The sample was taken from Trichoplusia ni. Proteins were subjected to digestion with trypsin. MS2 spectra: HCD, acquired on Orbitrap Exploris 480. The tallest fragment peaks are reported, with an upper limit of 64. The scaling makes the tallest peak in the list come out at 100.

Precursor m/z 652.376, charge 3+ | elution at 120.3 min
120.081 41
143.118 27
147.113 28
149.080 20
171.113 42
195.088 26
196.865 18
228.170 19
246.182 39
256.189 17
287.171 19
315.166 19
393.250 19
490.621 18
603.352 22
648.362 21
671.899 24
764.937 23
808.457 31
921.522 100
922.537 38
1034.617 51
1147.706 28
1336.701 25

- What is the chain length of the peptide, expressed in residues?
  Peptide length = 18 residues.

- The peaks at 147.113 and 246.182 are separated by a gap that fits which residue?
  Subtraction gives 99.069, which matches the residue mass of valine (V) (99.068).

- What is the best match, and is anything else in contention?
  IGSGLWGHLLLSTNLFVK
Match confidence: confident

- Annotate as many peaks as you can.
  120.08 imm(F); 143.12 a2; 147.11 y1; 171.11 b2; 195.09 GH internal; 228.17 y2-H2O; 246.18 y2; 287.17 a4; 315.17 b4; 393.25 y3; 603.35 y5-NH3; 808.46 y7; 921.52 y17²⁺; 1034.62 y9; 1147.71 y10

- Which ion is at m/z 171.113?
  It is b2 at m/z 171.113: the first 2 residues (IG), charge 1+.

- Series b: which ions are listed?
  b2 and b4.

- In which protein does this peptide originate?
  Transcription initiation factor TFIID subunit 2 (LOC113504404, A0A7E5WQ47), residues 475 to 492 (other genes whose proteins hold it: 1).

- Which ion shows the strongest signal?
  At m/z 921.522 the ion is y17²⁺, which denotes the last 17 residues (GSGLWGHLLLSTNLFVK), charge 2+.